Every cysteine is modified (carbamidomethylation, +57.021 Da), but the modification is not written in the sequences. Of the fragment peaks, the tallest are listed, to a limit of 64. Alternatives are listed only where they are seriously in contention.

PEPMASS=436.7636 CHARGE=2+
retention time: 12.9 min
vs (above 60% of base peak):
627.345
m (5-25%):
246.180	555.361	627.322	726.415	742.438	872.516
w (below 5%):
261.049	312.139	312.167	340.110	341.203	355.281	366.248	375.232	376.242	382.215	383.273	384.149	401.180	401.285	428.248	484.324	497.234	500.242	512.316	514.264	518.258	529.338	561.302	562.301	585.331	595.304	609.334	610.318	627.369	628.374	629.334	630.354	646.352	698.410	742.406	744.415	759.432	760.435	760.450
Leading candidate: LLREDVK
Probability: 0.99
PTMs: none
Theoretical neutral mass: 871.5127 Da
Error: -0.1 ppm
Explained intensity: 64%
Cleavages seen: 6 of 6
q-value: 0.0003
Species: Caulobacter vibrioides
Neutral mass: 871.513 Da
Order taken from the database: none
Assigned peaks: y2 (246.180), a3 (355.281), b3-NH3 (366.248), b3 (383.273), parent-NH3++ (428.248), a4 (484.324), REDV internal (500.242), b4 (512.316), b5-H2O (609.334), b5-NH3 (610.318), b5 (627.345), y5-NH3 (629.334), y5 (646.352), b6 (726.415), y6-NH3 (742.406), y6 (759.432), parent (872.516)

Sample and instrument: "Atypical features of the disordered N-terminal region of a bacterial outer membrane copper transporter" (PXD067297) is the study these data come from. Sample origin: Caulobacter vibrioides NA1000. Conditions of this sample: strain: NA1000; medium: PYE. The digest was prepared with trypsin. MS instrument: timsTOF Pro.